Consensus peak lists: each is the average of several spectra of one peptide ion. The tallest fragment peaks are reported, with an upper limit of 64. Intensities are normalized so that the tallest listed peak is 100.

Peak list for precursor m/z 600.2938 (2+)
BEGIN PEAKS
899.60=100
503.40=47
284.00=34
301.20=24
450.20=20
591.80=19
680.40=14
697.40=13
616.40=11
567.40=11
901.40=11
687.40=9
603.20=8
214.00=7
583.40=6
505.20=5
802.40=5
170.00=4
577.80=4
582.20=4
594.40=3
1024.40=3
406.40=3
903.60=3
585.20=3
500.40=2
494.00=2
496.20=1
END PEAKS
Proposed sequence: WNPDALPSSGR [very strong, 99%]
Mods: none
Formula: C52H78N16O17
Monoisotopic mass: 1198.5731 Da
Intensity explained: 79%
Order taken from the database: W1-N2, S8-R11
Explained peaks: 214.00 [y2-H2O] | 284.00 [b2-NH3] | 301.20 [b2] | 406.40 [y4] | 450.20 [y9++] | 496.20 [b4-NH3] | 503.40 [y5] | 567.40 [b5-NH3] | 616.40 [y6] | 680.40 [b6-NH3] | 687.40 [y7] | 697.40 [b6] | 802.40 [y8] | 899.60 [y9]

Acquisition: Taxon: Danio rerio. Ions fragmented via CID. Fragment masses are of low resolution, good to about 0.5 m/z.